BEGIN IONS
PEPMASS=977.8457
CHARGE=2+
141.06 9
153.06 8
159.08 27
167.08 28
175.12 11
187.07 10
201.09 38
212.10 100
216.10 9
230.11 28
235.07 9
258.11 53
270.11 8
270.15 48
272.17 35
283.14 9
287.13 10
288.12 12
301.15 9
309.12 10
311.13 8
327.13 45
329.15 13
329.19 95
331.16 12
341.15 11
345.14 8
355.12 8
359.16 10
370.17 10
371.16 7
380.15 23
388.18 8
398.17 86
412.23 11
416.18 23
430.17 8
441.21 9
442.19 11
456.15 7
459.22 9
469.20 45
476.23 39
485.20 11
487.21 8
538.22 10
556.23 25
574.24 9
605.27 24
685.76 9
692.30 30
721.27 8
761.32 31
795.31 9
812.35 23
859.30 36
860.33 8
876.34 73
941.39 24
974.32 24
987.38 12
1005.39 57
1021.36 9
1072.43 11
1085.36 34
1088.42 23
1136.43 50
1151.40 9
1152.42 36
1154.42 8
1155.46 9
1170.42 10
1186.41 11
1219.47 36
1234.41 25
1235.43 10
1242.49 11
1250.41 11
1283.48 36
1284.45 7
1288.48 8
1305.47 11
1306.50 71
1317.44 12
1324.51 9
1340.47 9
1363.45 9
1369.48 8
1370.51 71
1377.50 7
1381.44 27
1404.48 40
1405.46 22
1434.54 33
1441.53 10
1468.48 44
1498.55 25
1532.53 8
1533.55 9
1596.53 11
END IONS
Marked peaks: y(1) (175.12) | y(2) (272.17) | y(3) (329.19) | y(4) (476.23) | y(5) (605.27) | y(6) (692.30) | y(7) (859.30) | y(8) (974.32) | y(10) (1234.41) | y(11) (1381.44) | y(12) (1468.48) | y(14) (1596.53) | b(2) (159.08) | b(3) (230.11) | b(4) (359.16) | b(5) (416.18) | b(6) (487.21) | b(7) (574.24) | y(4)-64 (412.23) | y(7)-98 (761.32) | y(8)-98 (876.34) | y(9)-98 (1005.39) | y(9)-18 (1085.36) | y(10)-98 (1136.43) | y(10)-64 (1170.42) | y(11)-64 (1317.44) | y(12)-98 (1370.51) | y(12)-64 (1404.48) | y(12)-98^2 (685.76) | y(13)-98 (1441.53) | y(14)-98 (1498.55) | y(14)-64 (1532.53) | b(2)-18 (141.06) | b(3)-18 (212.10) | b(4)-18 (341.15) | b(5)-18 (398.17) | b(6)-18 (469.20) | b(7)-18 (556.23) | a(4) (331.16) | a(5) (388.18) | a(6) (459.22) | int(EG) (187.07) | int(AE) (201.09) | int(GAS) (216.10) | int(SM(ox)) (235.07) | int(AEG) (258.11) | int(SAE-18) (270.11) | int(SAE) (288.12) | int(AEGA) (329.15) | int(SAEG) (345.14) | y(10)+i (1235.43) | y(14)-64+i (1533.55)
Possible identities: {"ASAEGASM(ox)MEDS(ph)SEM(ox)GPR": 0.55, "ASAEGASMM(ox)EDS(ph)SEM(ox)GPR": 0.40}

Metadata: In terms of species, the sample is from Xenopus tropicalis. The sample: material: whole embryo lysate, soluble fraction; genotype: wild type; treatment: uninjected control; time: stage 12. These spectra were measured on LTQ Orbitrap Elite.